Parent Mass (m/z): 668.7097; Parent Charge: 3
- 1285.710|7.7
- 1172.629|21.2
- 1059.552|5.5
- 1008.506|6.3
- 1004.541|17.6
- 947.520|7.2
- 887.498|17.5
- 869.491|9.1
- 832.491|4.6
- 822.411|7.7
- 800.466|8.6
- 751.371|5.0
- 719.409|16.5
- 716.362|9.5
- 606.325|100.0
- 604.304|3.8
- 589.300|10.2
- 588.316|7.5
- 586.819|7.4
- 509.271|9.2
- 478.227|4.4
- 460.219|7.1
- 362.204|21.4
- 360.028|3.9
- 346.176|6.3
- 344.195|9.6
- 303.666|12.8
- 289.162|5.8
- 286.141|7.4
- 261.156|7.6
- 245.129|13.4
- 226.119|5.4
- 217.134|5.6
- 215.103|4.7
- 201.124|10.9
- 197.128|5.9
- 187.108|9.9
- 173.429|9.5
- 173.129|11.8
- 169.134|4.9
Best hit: LSQKPVFSLGDLIPFTNK
Certainty: high
Mods: none
Chemical formula: C94H150N22O26
Precursor error: -0.9 ppm
Explained intensity: 82%
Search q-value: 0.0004
Neutral mass: 2003.107 Da
Ion assignments:
internal PV-CO	169.13
a2	173.13
internal PV	197.13
b2	201.12
internal PF-CO	217.13
internal PF	245.13
y2	261.16
internal LGD	286.14
y5^2	303.67
y3-H2O	344.20
internal PFT	346.18
y3	362.20
internal PFTN	460.22
y4	509.27
b11^2	586.82
y5-H2O	588.32
y5-NH3	589.30
y5	606.33
y6	719.41
b7	800.47
y7	832.49
b8-H2O	869.49
b8	887.50
y8	947.52
y9	1004.54
b11	1172.63
b12	1285.71

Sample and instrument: For digestion, trypsin was used. Run on Orbitrap Fusion, fragmented with HCD.